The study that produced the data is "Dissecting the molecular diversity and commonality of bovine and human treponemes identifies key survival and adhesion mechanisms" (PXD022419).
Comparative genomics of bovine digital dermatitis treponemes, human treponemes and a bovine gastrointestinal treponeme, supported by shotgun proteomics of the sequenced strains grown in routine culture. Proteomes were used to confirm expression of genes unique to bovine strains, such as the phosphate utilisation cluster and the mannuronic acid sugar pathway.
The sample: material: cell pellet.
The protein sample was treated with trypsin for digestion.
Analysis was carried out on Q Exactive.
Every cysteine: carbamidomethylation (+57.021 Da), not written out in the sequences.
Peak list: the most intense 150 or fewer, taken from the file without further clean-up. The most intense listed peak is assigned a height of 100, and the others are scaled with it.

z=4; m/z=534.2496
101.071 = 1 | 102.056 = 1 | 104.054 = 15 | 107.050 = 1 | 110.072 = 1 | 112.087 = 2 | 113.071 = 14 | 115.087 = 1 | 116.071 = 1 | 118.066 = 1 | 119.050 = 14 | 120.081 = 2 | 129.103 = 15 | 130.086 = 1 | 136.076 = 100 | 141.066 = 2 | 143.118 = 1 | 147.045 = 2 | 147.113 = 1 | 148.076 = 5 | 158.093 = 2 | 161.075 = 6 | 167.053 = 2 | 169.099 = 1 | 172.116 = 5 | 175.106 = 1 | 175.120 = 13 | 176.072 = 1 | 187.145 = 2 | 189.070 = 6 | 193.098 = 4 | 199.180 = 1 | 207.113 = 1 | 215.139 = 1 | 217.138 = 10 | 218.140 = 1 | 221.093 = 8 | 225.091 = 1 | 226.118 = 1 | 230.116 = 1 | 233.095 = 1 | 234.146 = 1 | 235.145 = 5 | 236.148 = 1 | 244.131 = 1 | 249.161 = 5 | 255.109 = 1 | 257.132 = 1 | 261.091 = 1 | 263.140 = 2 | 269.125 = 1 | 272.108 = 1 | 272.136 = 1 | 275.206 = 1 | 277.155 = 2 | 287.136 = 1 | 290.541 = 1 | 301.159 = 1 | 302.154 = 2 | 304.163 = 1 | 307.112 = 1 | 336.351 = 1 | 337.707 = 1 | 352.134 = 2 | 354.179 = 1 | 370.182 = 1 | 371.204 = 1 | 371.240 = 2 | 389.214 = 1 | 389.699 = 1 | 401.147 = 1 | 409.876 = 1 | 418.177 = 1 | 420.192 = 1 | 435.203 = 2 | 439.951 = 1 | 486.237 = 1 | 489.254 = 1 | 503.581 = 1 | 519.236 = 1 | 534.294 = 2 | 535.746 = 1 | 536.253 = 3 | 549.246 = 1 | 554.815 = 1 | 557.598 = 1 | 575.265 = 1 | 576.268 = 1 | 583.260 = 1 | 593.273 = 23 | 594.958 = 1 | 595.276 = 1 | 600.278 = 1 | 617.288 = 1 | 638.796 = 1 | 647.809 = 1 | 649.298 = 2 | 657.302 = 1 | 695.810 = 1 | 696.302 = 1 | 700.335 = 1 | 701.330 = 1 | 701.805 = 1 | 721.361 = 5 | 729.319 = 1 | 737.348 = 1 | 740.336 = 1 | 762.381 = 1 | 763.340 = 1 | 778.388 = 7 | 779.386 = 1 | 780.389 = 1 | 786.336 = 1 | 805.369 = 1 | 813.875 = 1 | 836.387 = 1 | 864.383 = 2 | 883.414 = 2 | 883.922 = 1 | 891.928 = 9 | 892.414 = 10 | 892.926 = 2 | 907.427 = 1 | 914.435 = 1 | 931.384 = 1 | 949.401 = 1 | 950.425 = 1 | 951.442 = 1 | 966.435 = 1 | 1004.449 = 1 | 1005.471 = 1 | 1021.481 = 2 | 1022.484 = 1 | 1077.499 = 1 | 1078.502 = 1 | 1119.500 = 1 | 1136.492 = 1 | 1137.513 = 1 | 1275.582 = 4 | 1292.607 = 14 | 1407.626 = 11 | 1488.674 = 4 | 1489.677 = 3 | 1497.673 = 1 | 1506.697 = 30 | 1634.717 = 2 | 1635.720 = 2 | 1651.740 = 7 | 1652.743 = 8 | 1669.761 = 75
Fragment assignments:
y1: 175.120
y2: 304.163
y3: 435.203
y4: 536.253
y5: 593.273
y6: 721.361
y7: 778.388
y7²⁺: 389.699
y8: 907.427
y9: 1021.481
y10: 1136.492
y11: 1292.607
y12: 1407.626
y13: 1506.697
y14: 1669.761
y15²⁺: 891.928
y15³⁺: 594.958
b2: 221.093
b3: 352.134
y1-NH3: 158.093
y2-NH3: 287.136
y3-NH3: 418.177
y5-H2O: 575.265
y9-NH3: 1004.449
y11-NH3: 1275.582
y12-NH3²⁺: 695.810
y13-H2O: 1488.674
y14-H2O: 1651.740
y14-NH3: 1652.743
y15-NH3²⁺: 883.414
a2: 193.098
int(GM-CO): 161.075
int(GM): 189.070
int(TM): 233.095
int(YV-CO): 235.145
int(IY-CO): 249.161
int(ME): 261.091
int(YV): 263.140
int(DR): 272.136
int(IY): 277.155
int(GMI): 302.154
int(VDR): 371.204
Imm-E: 102.056
Imm-M: 104.054
Imm-R-NH3: 112.087
Imm-Y: 136.076
int(YV-CO) M+1: 236.148
y5-H2O M+1: 576.268
y7 M+1: 779.386
y7 M+2: 780.389
y15-NH3²⁺ M+1: 883.922
y9 M+1: 1022.484
y13-H2O M+1: 1489.677
Best match: YGMIYVDRDNEGKGTMER (prob. 0.99)
Mods: none
Formula: C89H140N26O31S2
Error: +3.4 ppm
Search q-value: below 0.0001
Source protein: 6-phospho-beta-glucosidase (bglA, A0A0B7GVP2)
Precursor neutral mass: 2132.969 Da
Stretches of unproven order: Y1-G2